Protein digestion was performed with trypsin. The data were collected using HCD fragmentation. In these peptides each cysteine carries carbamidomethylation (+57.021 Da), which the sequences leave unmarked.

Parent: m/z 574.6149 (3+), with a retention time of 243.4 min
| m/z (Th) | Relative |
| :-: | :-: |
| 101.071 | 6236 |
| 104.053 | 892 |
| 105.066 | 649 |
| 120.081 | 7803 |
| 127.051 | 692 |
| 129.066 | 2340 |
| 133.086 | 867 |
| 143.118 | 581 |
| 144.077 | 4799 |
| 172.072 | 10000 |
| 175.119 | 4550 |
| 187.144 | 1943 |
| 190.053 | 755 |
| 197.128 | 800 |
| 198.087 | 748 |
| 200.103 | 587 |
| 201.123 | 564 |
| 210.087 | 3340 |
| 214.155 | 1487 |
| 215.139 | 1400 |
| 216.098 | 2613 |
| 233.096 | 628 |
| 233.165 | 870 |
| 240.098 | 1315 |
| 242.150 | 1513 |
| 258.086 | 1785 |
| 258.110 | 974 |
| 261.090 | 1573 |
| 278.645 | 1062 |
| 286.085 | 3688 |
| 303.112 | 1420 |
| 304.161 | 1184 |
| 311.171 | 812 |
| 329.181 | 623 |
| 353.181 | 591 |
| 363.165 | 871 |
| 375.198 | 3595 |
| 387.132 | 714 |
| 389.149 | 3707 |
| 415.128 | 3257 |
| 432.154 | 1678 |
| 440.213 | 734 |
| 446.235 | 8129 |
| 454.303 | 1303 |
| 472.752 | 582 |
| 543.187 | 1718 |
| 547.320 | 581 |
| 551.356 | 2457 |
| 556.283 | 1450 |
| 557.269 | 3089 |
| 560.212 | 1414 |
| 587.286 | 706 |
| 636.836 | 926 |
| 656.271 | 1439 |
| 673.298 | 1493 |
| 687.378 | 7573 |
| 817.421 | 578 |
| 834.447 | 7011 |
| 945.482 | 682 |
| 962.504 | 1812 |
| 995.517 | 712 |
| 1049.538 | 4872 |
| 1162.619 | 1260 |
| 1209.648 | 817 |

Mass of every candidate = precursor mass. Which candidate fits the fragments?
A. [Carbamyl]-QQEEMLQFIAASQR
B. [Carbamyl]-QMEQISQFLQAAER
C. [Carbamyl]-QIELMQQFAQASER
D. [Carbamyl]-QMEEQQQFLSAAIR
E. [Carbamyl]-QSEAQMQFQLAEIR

B, [Carbamyl]-QMEQISQFLQAAER. The number of matched b and y ions is 2 for A, 14 for B, 3 for C, 4 for D and 2 for E.

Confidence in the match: 99%
Annotated peaks:
* 175.119 = y1
* 304.161 = y2
* 375.198 = y3
* 446.235 = y4
* 687.378 = y6
* 834.447 = y7
* 962.504 = y8
* 1049.538 = y9
* 1162.619 = y10
* 172.072 = b1
* 303.112 = b2
* 432.154 = b3
* 560.212 = b4
* 673.298 = b5
* 556.283 = y5-H2O
* 557.269 = y5-NH3
* 278.645 = y5-H2O^2
* 817.421 = y7-NH3
* 945.482 = y8-NH3
* 472.752 = y8-H2O^2
* 636.836 = y11-H2O^2
* 286.085 = b2-NH3
* 415.128 = b3-NH3
* 543.187 = b4-NH3
* 656.271 = b5-NH3
* 144.077 = a1
* 198.087 = internal SQ-H2O
* 200.103 = internal QA
* 201.123 = internal IS
* 214.155 = internal QI-CO
* 216.098 = internal SQ
* 233.096 = internal ME-CO
* 240.098 = internal EQ-H2O
* 242.150 = internal QI
* 258.110 = internal EQ
* 261.090 = internal ME
* 311.171 = internal QIS-H2O
* 329.181 = internal QIS
* 363.165 = internal SQF
* 389.149 = internal MEQ
* 101.071 = imm(Q)
* 104.053 = imm(M)
* 120.081 = imm(F)